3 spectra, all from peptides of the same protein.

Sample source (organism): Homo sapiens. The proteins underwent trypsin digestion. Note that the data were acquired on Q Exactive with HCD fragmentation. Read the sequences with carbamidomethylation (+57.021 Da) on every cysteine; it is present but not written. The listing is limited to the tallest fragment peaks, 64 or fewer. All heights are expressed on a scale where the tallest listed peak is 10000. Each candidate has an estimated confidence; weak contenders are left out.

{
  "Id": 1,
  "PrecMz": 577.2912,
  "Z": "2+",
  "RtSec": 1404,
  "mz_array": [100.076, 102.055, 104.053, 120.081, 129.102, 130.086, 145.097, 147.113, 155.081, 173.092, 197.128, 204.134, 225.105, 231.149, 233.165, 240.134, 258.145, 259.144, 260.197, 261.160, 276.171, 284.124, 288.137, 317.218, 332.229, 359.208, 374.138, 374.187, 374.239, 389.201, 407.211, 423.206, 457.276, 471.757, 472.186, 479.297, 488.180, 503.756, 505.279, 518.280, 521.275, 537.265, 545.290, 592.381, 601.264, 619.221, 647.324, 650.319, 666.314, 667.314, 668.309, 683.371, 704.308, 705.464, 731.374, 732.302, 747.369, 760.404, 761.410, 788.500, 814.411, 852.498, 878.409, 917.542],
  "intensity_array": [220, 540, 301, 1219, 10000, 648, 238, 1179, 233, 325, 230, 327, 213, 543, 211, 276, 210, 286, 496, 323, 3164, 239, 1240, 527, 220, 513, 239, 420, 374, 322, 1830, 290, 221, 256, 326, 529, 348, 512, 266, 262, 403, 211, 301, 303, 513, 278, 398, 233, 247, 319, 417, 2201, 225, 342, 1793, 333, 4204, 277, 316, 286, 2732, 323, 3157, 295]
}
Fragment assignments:
immonium E	102.055
immonium M	104.053
immonium F	120.081
y1-18	129.102
y1-17	130.086
y1	147.113
b2-17	259.144
y2	260.197
b2	276.171
internal PEM[Oxidation]	374.138
y6^2	374.187
y3	374.239
b3-18	389.201
b3	407.211
y4-64	457.276
y8-64^2	471.757
internal PEM[Oxidation]N	488.180
y8^2	503.756
y4	521.275
parent-64^2	545.290
internal PEM[Oxidation]NI	601.264
y5	650.319
y6-64	683.371
y6	747.369
y7-64	814.411
y7	878.409
Ranked matches: {"FKMPEM[Oxidation]NIK": 0.99}

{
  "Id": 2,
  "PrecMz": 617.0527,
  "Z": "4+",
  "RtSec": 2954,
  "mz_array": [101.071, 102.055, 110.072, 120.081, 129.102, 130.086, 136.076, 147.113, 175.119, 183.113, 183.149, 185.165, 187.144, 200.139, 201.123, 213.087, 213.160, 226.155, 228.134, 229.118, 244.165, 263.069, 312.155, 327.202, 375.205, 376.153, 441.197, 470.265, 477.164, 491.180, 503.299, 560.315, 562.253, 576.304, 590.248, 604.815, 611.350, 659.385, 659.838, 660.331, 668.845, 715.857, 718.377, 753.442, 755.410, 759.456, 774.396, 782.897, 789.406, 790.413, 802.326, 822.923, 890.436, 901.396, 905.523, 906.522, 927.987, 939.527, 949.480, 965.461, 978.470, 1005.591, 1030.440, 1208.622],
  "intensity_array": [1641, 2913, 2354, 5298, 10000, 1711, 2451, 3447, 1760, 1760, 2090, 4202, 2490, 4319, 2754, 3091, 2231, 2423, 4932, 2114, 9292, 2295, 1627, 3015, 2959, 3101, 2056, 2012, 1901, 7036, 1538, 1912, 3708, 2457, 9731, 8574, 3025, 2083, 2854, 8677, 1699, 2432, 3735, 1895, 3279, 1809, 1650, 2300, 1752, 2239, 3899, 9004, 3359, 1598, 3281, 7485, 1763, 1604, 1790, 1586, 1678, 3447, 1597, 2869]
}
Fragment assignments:
immonium Q	101.071
immonium E	102.055
immonium H	110.072
y1-18	129.102
y1-17	130.086
y1	147.113
internal VQ-28	200.139
internal DI-28	201.123
internal PD	213.087
y2-18	226.155
internal VQ	228.134
internal DI	229.118
y2	244.165
b2	263.069
b3-64	312.155
y3	375.205
b3	376.153
internal PDVE	441.197
y7^2	470.265
b4	491.180
y4	503.299
a5	562.253
y9^2	576.304
b5	590.248
y10^2	604.815
y11-18^2	659.838
y11-17^2	660.331
y11^2	668.845
y12^2	718.377
y6	753.442
y13^2	782.897
b7	802.326
b8	901.396
y7	939.527
b9	1030.440
y10	1208.622
Ranked matches: {"M[Oxidation]DIDVPDVEVQGPDWHLKMPK": 0.99}

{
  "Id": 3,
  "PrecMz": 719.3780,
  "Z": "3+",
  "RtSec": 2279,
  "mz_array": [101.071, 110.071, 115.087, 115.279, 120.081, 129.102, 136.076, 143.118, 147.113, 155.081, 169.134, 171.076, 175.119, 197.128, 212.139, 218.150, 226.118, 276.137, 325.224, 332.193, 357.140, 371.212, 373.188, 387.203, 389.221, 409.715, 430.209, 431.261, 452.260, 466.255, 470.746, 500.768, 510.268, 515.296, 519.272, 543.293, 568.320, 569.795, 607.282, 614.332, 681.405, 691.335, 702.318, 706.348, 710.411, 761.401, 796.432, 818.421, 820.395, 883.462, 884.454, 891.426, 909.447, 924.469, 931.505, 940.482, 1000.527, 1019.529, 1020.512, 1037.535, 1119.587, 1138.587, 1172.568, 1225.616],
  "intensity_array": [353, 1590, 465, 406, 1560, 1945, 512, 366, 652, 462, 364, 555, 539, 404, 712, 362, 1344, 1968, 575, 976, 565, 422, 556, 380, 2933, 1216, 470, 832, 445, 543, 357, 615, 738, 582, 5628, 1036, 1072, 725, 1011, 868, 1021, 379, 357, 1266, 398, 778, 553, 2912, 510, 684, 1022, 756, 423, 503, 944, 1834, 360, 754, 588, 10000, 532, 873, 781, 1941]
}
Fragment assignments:
immonium Q	101.071
immonium H	110.071
immonium F	120.081
y1-18	129.102
y1	147.113
internal PG	155.081
b2-64	212.139
y2	218.150
internal PQ	226.118
b2	276.137
b3-64	325.224
y3	332.193
internal PGSD	357.140
b3-18	371.212
internal PQF	373.188
b3	389.221
b7^2	409.715
internal PQFG	430.209
y4	431.261
b8^2	466.255
y9^2	470.746
b9-18^2	500.768
y10-18^2	510.268
y10^2	519.272
internal PQFGI	543.293
y5	568.320
y11^2	569.795
internal PGSDLH	607.282
b5	614.332
y6	681.405
b6	761.401
y7	796.432
b7	818.421
y8	883.462
y17^2	884.454
b8	931.505
y9	940.482
b9-18	1000.527
y10-18	1019.529
y10-17	1020.512
y10	1037.535
b10	1119.587
y11	1138.587
y12	1225.616
Ranked matches: {"M[Oxidation]KLPQFGISTPGSDLHVNAK": 0.99}

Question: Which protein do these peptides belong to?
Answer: Neuroblast differentiation-associated protein AHNAK (AHNAK, Q09666).